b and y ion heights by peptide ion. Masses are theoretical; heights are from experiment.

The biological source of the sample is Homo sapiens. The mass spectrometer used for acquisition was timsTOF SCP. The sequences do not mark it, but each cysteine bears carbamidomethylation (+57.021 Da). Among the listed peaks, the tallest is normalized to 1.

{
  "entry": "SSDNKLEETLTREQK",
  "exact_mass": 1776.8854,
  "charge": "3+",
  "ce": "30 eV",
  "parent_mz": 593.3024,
  "MZ": [275.171,323.164,331.185,404.141,438.251,502.730,502.772,532.236,560.315,567.293,623.836,645.320,661.363,687.883,744.904,752.368,774.363,774.447,802.418,816.397,845.934,875.495,903.405,1004.453,1004.537,1133.580],
  "i": [0.44,0.06,1.00,0.66,0.52,0.56,0.81,0.53,0.56,0.87,0.73,0.61,0.46,0.48,0.43,0.54,0.07,0.53,0.39,0.91,0.57,0.41,0.27,0.29,0.46,0.41],
  "ion": ["y2","b6^2","y5^2","b4","y7^2","b9^2","y8^2","b5","y4","y9^2","y10^2","b6","y5","y11^2","y12^2","b13^2","b7","y6","y13^2","b14^2","y14^2","y7","b8","b9","y8","y9"]
}

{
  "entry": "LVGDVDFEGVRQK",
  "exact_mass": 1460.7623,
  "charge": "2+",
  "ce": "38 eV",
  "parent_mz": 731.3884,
  "MZ": [213.160,270.181,385.208,431.272,484.277,530.341,587.362,599.304,716.405,746.372,863.473,978.500,1077.569,1249.617],
  "i": [0.54,0.57,0.79,1.00,0.54,0.57,0.45,0.62,0.72,0.51,0.43,0.60,0.45,0.52],
  "ion": ["b2","b3","b4","y3","b5","y4","y5","b6","y6","b7","y7","y8","y9","y11"]
}

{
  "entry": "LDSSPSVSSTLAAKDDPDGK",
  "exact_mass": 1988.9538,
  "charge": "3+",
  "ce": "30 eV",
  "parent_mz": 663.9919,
  "MZ": [229.118,316.150,403.182,416.214,423.204,531.241,587.267,646.268,652.820,774.363,794.397,837.913,860.400,881.429,916.437,938.942],
  "i": [0.30,0.24,0.43,1.00,0.10,0.34,0.25,0.38,0.34,0.21,0.44,0.45,0.12,0.35,0.04,0.50],
  "ion": ["b2","b3","b4","y4","y8^2","y5","b6","y6","y13^2","y7","y16^2","y17^2","b9","y18^2","y9","y19^2"]
}

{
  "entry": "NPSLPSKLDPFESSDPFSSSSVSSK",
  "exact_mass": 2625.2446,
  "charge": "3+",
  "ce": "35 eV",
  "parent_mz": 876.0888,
  "MZ": [299.135,321.177,412.219,476.759,506.751,564.264,594.309,598.819,663.340,681.341,706.856,750.372,768.373,789.352,807.886,837.483,856.412,915.442,929.947,952.510,973.463,1012.495,1016.979,1049.563,1059.497,1108.024,1127.521,1164.566,1208.082,1214.554,1301.586],
  "i": [0.80,0.87,0.55,0.82,0.69,0.75,0.40,0.63,0.69,0.54,0.20,0.37,0.40,0.24,1.00,0.47,0.42,0.43,0.13,0.42,0.70,0.73,0.62,0.30,0.57,0.69,0.12,0.55,0.28,0.28,0.25],
  "ion": ["b3","y3","b4","b9^2","y10^2","y11^2","y6","b11^2","b12^2","y7","b13^2","b14^2","y8","y15^2","b15^2","b8","b16^2","y9","b17^2","b9","b18^2","y10","b19^2","b10","y20^2","y21^2","y11","y22^2","y23^2","y12","y13"]
}

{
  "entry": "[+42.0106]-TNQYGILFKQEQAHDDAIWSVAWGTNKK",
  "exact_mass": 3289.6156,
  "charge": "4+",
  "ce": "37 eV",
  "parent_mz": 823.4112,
  "MZ": [386.167,402.722,547.320,549.230,588.812,606.252,719.336,733.399,782.394,804.436,832.420,1058.011,1176.616],
  "i": [0.87,0.61,0.82,0.53,0.63,1.00,0.48,0.51,0.67,0.97,0.65,0.74,0.82],
  "ion": ["b3","y7^2","y5","b4","y10^2","b5","b6","y6","b13^2","y7","b7","b18^2","y10"]
}

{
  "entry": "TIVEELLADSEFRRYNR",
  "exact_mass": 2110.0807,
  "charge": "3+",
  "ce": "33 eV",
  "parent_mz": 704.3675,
  "MZ": [314.207,443.250,564.289,657.321,685.377,713.863,770.405,834.926,899.448,948.982,984.525],
  "i": [0.19,0.86,0.55,0.72,0.45,1.00,0.37,0.88,0.73,0.80,0.49],
  "ion": ["b3","b4","y8^2","y10^2","b6","y11^2","y12^2","y13^2","y14^2","y15^2","b9"]
}

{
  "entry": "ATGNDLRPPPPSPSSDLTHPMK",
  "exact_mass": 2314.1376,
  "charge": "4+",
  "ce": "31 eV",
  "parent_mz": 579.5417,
  "MZ": [363.702,364.688,375.206,413.214,459.183,461.741,464.731,510.267,512.265,556.774,600.290,613.313,648.816,650.836,697.343,726.397,728.369,737.868,794.395,825.421,841.424,928.456,928.988,986.501,1015.488,1112.541,1296.625],
  "i": [0.60,0.53,0.26,1.00,0.44,0.42,0.34,0.39,0.29,0.71,0.81,0.20,0.23,0.50,0.51,0.21,0.23,0.41,0.22,0.36,0.28,0.16,0.33,0.49,0.19,0.20,0.26],
  "ion": ["y6^2","b7^2","y3","b8^2","b5","b9^2","y8^2","b10^2","y4","y10^2","y11^2","y5","y12^2","b13^2","y13^2","y6","b7","b15^2","y15^2","b8","y7","y8","y17^2","y18^2","y9","y10","y12"]
}

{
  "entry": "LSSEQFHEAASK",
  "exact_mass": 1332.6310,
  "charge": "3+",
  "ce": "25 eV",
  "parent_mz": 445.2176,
  "MZ": [305.182,376.219,459.227,505.262,515.235,523.749,567.265,594.270,610.781,642.321,789.389,917.448,1029.464,1046.490,1133.522],
  "i": [0.45,0.29,0.70,0.27,0.53,1.00,0.60,0.37,0.66,0.59,0.19,0.19,0.41,0.30,0.30],
  "ion": ["y3","y4","y8^2","y5","b9^2","y9^2","y10^2","b11^2","y11^2","y6","y7","y8","b9","y9","y10"]
}

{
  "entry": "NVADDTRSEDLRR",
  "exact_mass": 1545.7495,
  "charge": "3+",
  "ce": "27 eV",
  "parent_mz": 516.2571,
  "MZ": [214.119,222.656,280.169,285.156,400.183,444.304,466.257,515.210,516.781,574.294,631.808,667.326,686.826,716.861,775.406,1103.460],
  "i": [0.27,0.66,0.28,0.39,0.31,0.28,0.36,0.09,0.25,0.49,0.38,1.00,0.26,0.37,0.30,0.22],
  "ion": ["b2","y3^2","y4^2","b3","b4","y3","y7^2","b5","y8^2","y9^2","y10^2","y11^2","b12^2","y12^2","y6","b10"]
}

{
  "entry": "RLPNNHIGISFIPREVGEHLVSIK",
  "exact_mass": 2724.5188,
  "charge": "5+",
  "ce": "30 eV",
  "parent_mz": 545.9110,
  "MZ": [347.229,366.699,423.241,441.756,446.297,451.751,481.288,508.293,551.809,559.381,595.331,681.886,682.388,696.440,732.390,738.930,855.981,1015.550],
  "i": [0.60,0.58,0.60,0.66,0.59,0.51,1.00,0.35,0.51,0.52,0.84,0.70,0.81,0.56,0.36,0.63,0.35,0.51],
  "ion": ["y3","b6^2","b7^2","y8^2","y4","b8^2","b4","b9^2","b10^2","y5","b5","b12^2","y12^2","y6","b6","y13^2","y15^2","b18^2"]
}

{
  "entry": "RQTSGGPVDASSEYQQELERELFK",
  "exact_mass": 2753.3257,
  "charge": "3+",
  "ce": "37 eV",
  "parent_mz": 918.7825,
  "MZ": [467.771,587.290,596.322,692.409,898.438,934.536,1063.578,1304.617],
  "i": [0.43,0.75,0.51,0.52,0.44,0.43,0.40,1.00],
  "ion": ["y7^2","b6","y9^2","y5","b9","y7","y8","b23^2"]
}

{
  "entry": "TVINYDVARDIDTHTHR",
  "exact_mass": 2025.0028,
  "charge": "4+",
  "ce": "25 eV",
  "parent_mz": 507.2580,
  "MZ": [312.178,314.207,326.170,383.683,413.226,440.225,550.284,611.308,651.332,660.842,718.355,766.359,799.887,856.909,857.923,879.443],
  "i": [0.78,0.54,0.79,0.40,0.64,0.64,0.70,0.62,0.73,0.61,0.69,0.34,0.81,1.00,0.61,0.47],
  "ion": ["y2","b3","y5^2","y6^2","y3","y7^2","y4","y10^2","y5","y11^2","y12^2","y6","y13^2","y14^2","b15^2","y7"]
}

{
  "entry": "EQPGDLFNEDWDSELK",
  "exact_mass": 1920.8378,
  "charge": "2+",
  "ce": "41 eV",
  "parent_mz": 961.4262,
  "MZ": [260.197,389.239,476.271,591.298,640.294,777.378,787.362,892.405,901.405,1021.447,1030.448],
  "i": [0.67,0.62,0.54,1.00,0.31,0.67,0.63,0.23,0.41,0.62,0.55],
  "ion": ["y2","y3","y4","y5","b6","y6","b7","y7","b8","y8","b9"]
}

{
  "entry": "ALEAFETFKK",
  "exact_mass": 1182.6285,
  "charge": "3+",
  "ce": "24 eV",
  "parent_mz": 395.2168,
  "MZ": [275.208,314.171,385.208,400.221,422.276,435.740,523.324,652.366,799.435,870.472],
  "i": [0.49,0.39,0.63,0.61,0.53,1.00,0.41,0.54,0.70,0.57],
  "ion": ["y2","b3","b4","y6^2","y3","y7^2","y4","y5","y6","y7"]
}